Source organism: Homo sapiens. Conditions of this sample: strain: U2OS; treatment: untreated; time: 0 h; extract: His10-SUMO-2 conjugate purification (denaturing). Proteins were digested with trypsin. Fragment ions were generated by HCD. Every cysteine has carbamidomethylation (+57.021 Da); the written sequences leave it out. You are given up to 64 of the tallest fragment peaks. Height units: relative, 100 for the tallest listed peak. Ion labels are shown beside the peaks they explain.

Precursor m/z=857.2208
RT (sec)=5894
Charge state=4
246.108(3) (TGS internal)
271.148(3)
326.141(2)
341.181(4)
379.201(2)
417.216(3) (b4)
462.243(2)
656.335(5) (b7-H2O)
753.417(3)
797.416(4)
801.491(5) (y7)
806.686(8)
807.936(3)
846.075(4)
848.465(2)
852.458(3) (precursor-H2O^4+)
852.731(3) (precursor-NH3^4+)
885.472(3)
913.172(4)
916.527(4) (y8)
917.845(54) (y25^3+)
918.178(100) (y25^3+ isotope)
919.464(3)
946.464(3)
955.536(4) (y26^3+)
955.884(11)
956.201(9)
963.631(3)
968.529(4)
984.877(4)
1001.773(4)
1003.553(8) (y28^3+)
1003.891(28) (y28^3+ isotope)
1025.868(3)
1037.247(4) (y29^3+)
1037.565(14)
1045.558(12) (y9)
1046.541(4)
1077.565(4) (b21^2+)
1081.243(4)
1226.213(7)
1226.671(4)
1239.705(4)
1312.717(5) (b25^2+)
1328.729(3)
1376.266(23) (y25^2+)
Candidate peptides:
1. ALMTGSLPGFVDVIRNLNSPALLEDSVIRQAK isolated at M+1, probability 90%
Elemental formula: C151H254N42O46S; Theoretical neutral mass: 3423.8548 Da; Bonds covered: 8 of 31; Protein's organism: Homo sapiens